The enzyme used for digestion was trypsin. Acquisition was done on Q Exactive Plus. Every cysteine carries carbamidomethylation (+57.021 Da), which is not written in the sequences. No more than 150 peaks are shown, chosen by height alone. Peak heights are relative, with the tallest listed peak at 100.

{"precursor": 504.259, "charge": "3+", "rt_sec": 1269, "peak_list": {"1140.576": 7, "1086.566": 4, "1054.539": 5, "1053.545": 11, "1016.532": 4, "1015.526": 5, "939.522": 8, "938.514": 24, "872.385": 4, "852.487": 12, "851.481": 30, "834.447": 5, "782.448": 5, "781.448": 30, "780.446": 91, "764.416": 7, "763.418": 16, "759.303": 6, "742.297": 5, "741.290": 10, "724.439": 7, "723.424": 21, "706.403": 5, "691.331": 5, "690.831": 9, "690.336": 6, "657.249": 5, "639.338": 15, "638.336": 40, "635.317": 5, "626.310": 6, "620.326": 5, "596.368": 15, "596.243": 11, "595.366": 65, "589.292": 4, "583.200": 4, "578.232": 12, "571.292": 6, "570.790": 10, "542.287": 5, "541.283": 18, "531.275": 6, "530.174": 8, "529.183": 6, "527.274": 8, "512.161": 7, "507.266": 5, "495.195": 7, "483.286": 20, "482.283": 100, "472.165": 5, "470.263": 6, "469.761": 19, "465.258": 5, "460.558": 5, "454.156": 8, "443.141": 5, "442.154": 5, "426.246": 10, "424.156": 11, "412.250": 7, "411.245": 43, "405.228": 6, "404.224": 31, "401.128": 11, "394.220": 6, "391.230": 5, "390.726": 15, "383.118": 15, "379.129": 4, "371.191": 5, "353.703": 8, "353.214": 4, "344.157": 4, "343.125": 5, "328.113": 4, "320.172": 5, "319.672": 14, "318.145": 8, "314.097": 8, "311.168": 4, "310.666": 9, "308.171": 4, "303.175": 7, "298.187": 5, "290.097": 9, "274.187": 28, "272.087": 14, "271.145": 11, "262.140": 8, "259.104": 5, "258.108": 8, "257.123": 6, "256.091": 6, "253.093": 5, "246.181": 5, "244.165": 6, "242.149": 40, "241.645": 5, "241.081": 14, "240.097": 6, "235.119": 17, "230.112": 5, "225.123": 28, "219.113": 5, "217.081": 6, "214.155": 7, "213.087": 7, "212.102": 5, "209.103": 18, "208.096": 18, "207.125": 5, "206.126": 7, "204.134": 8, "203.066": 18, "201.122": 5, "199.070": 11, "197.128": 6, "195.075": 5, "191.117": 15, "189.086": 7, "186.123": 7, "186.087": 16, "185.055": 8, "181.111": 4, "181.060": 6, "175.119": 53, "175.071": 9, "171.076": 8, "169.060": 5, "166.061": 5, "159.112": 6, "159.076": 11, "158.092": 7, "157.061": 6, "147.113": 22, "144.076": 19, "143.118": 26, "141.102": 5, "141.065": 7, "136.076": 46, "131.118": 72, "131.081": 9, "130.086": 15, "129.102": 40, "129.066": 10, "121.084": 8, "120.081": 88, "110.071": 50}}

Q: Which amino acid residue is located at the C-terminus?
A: It is arginine (R).

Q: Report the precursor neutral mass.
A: A neutral mass of 1509.755 Da follows from (m/z − 1.00728) × 3.

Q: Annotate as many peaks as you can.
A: 482.283 -> y4, 780.446 -> y7, 595.366 -> y5, 175.119 -> y1, 110.071 -> immonium H, 411.245 -> y3, 242.149 -> b2, 851.481 -> y8, 781.448 -> y7 13C, 274.187 -> y2, 225.123 -> b2-17, 938.514 -> y9, 723.424 -> y6, 483.286 -> y4 13C, 469.761 -> y9^2, 203.066 -> int. SD, 209.103 -> int. AH, 763.418 -> y7-17, 186.087 -> int. GQ, 596.368 -> y5 13C, 390.726 -> y7^2, 272.087 -> int. SDS-18, 852.487 -> y8 13C, 159.076 -> int. SA, 199.070 -> int. ES-18, 1053.545 -> y10, 426.246 -> y8^2, 129.066 -> int. AG, 570.790 -> y11^2, 175.071 -> int. SD-28, 131.081 -> int. SA-28, 690.831 -> y13-17^2, 290.097 -> int. SDS, 939.522 -> y9 13C, 185.055 -> int. SD-18, 353.703 -> y6-17^2, 258.108 -> int. QE, 527.274 -> y10^2, 189.086 -> int. ES-28, 214.155 -> a2, 206.126 -> y3^2, 158.092 -> y1-17, 1140.576 -> y11, 412.250 -> y3 13C, 764.416 -> y7-17 13C, 141.065 -> int. SA-18, 257.123 -> int. AGQ, 571.292 -> y11^2 13C, 626.310 -> y12-18^2, 217.081 -> int. ES, 394.220 -> y3-17, 690.336 -> y13-18^2, 240.097 -> int. QE-18, 470.263 -> y9^2 13C, 782.448 -> y7 13C2, 230.112 -> int. QE-28, 465.258 -> y4-17, 298.187 -> y5^2, 391.230 -> y7^2 13C, 706.403 -> y6-17, 241.645 -> y4^2, 691.331 -> y13-17^2 13C, 371.191 -> b3, 635.317 -> y12^2, 308.171 -> int. AHV, 344.157 -> int. SAGQ

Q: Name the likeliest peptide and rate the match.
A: LQESDSAGQIAHVR (99%)

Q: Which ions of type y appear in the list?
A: y1, y2, y3, y4, y5, y6, y7, y8, y9, y10, y11 and y12.

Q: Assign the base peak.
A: Ion y4 is the peak at m/z 482.283: the last 4 residues (AHVR), charge 1+.

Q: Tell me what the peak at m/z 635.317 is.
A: The ion at m/z 635.317 is y12^2, corresponding to the last 12 residues (ESDSAGQIAHVR), charge 2+.